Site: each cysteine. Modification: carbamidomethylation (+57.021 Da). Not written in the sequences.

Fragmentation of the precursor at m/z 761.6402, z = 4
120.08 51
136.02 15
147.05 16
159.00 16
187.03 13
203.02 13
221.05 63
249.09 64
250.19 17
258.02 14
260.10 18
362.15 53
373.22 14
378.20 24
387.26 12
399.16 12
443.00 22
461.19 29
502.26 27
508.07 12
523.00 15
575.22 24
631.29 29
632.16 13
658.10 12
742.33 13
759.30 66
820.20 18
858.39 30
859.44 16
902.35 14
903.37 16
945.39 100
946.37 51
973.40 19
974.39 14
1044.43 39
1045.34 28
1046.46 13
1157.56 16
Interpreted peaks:
  147.05 y1
  260.10 y2
  373.22 y3
  187.03 y3++
  502.26 y4
  631.29 y5
  759.30 y6
  858.39 y7
  945.39 y8
  1044.43 y9
  523.00 y9++
  1157.56 y10
  249.09 b2
  362.15 b3
  461.19 b4
  575.22 b5
  387.26 b7++
  902.35 b8
  973.40 b9
  820.20 b14++
  742.33 y6-NH3
  221.05 a2
  120.08 immonium F
  136.02 immonium Y
  632.16 y5 isotope
  859.44 y7 isotope
  946.37 y8 isotope
  974.39 b9 isotope
  1045.34 y9 isotope
Peptide: TFLVNPTEAMQENYTFLVSVQEEILK (confident, 99%)
Modified residues: none | Calculated mass: 3042.5260 Da | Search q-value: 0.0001 | Source protein: FACT complex subunit spt16 (dre4, Q8IRG6) | Measured neutral mass: 3042.532 Da | Stretches of unproven order: T1-F2, P6-T7, M10-Y14, T15-F16

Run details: Organisms in this study: Drosophila melanogaster and Homo sapiens. Sample conditions: strain: S2. Digestion: trypsin. The data come from Orbitrap Fusion. Fragments were measured at unit resolution, so match them within 0.5 m/z.